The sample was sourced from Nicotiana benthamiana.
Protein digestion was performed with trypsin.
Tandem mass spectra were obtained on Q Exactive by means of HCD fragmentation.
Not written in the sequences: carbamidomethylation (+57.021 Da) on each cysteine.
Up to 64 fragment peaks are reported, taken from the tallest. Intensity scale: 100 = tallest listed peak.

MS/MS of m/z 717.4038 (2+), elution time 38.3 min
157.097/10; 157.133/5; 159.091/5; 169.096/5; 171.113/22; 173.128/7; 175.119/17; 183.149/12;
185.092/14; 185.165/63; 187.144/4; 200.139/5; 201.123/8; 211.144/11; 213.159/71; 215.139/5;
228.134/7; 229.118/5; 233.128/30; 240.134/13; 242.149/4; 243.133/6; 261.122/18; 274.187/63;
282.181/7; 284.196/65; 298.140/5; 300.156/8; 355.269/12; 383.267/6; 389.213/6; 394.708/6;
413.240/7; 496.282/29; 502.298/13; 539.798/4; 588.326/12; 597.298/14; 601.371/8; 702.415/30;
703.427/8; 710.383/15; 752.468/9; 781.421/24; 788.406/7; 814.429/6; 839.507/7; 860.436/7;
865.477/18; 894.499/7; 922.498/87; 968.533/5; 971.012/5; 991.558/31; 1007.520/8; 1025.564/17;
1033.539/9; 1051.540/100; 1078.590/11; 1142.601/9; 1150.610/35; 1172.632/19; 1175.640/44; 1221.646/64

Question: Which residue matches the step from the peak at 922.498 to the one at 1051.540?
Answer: The difference is 129.042, which corresponds to glutamate (E), residue mass 129.043.

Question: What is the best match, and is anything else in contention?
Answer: {"LVAVEGYTVLDVR": "99%"}

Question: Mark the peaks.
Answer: 171.113 (VA internal), 173.128 (TV-CO internal), 175.119 (y1), 185.165 (a2), 201.123 (TV internal), 213.159 (b2), 229.118 (VE internal), 274.187 (y2), 284.196 (b3), 300.156 (AVE internal), 355.269 (a4), 383.267 (b4), 389.213 (y3), 502.298 (y4), 601.371 (y5), 702.415 (y6), 865.477 (y7), 922.498 (y8), 1033.539 (y9-H2O), 1051.540 (y9), 1142.601 (b11-H2O), 1150.610 (y10), 1221.646 (y11)

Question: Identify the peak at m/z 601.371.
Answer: The peak at m/z 601.371 is assigned to y5, which represents the last 5 residues (VLDVR), charge 1+.

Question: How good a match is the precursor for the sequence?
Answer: The expected m/z is 717.4036, making the error +0.3 ppm.